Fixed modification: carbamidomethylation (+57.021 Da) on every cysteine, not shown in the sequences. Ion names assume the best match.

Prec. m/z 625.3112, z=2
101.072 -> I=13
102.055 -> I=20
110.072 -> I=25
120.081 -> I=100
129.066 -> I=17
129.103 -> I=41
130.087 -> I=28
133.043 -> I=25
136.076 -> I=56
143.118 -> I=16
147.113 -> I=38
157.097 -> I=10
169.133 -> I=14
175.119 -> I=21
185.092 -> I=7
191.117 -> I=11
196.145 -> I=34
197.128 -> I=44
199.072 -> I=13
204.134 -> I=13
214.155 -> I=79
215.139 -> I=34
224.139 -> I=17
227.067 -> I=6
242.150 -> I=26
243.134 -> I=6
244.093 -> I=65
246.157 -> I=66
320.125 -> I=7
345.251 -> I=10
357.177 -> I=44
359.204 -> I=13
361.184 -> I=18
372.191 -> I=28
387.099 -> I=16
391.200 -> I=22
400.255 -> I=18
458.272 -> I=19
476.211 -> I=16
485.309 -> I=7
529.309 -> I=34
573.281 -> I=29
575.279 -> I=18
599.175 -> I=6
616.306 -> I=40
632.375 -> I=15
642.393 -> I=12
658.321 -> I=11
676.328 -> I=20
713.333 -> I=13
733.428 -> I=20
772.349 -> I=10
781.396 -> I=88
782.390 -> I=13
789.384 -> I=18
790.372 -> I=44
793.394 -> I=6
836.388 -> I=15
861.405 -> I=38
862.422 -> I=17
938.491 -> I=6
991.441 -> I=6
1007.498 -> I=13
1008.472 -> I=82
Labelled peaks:
a1: 101.072
F immonium: 120.081
y1: 175.119
a2: 214.155
b2-H2O: 224.139
b2: 242.150
y2: 246.157
y3: 361.184
b3-NH3: 372.191
y4: 476.211
y5: 575.279
prec-H2O++: 616.306
b6-NH3: 658.321
y6: 676.328
y7: 790.372
y8: 861.405
y9-NH3: 991.441
y9: 1008.472
Candidates, best first:
- QIFANTVDN[+0.9840]AR | 99%
Formula: C53H84N16O19; Share of listed intensity explained: 39%; Cleavages seen: 9 of 10; Source protein: Keratin, type I cytoskeletal 18 (KRT18, P05783); Organism: Homo sapiens; Precursor neutral mass: 1248.608 Da

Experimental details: In terms of species, the sample is from Homo sapiens. The fragments were produced by HCD.